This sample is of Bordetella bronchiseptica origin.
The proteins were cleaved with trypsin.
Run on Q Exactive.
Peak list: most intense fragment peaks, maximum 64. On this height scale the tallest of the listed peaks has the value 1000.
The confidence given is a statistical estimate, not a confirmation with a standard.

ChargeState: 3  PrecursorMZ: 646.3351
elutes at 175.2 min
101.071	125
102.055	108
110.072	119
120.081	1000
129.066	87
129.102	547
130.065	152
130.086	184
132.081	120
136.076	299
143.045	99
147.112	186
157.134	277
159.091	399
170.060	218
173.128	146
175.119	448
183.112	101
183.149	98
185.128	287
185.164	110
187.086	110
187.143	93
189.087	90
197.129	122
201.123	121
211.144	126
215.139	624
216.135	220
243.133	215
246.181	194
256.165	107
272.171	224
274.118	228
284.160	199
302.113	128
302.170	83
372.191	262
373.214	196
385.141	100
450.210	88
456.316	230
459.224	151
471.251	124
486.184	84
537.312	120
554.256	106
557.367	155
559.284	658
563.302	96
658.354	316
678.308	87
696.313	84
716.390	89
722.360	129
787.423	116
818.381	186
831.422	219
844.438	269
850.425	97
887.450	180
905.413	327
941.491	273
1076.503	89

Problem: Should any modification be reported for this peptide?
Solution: No reportable modification.

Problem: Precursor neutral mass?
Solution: Multiplying (m/z − 1.00728) by 3 gives a neutral mass of 1935.983 Da.

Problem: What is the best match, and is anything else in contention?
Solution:
- ELLSKYDFPGDDTPIVK: 99%

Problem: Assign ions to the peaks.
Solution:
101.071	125 ?
102.055	108 a1
110.072	119 ?
120.081	1000 F immonium
129.066	87 ?
129.102	547 y1-H2O
130.065	152 ?
130.086	184 y1-NH3
132.081	120 ?
136.076	299 Y immonium
143.045	99 ?
147.112	186 y1
157.134	277 ?
159.091	399 ?
170.060	218 ?
173.128	146 ?
175.119	448 ?
183.112	101 ?
183.149	98 ?
185.128	287 ?
185.164	110 ?
187.086	110 ?
187.143	93 ?
189.087	90 ?
197.129	122 ?
201.123	121 ?
211.144	126 ?
215.139	624 a2
216.135	220 ?
243.133	215 b2
246.181	194 y2
256.165	107 ?
272.171	224 ?
274.118	228 ?
284.160	199 ?
302.113	128 ?
302.170	83 ?
372.191	262 ?
373.214	196 ?
385.141	100 ?
450.210	88 ?
456.316	230 y4
459.224	151 ?
471.251	124 y9++
486.184	84 internal PGDDT
537.312	120 ?
554.256	106 internal KYDF
557.367	155 y5
559.284	658 ?
563.302	96 ?
658.354	316 ?
678.308	87 ?
696.313	84 ?
716.390	89 b6-H2O
722.360	129 ?
787.423	116 y7
818.381	186 ?
831.422	219 b7-H2O
844.438	269 y8
850.425	97 ?
887.450	180 ?
905.413	327 ?
941.491	273 y9
1076.503	89 ?

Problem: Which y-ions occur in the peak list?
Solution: y1, y2, y4, y5, y7, y8 and y9.

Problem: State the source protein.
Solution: Elongation factor Tu (tuf1, Q79G84), residues 156 to 172.

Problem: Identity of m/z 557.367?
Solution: It is y5 at m/z 557.367: the last 5 residues (TPIVK), charge 1+.

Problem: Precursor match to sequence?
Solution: That is an error of +0.3 ppm, since the calculated m/z is 646.3349.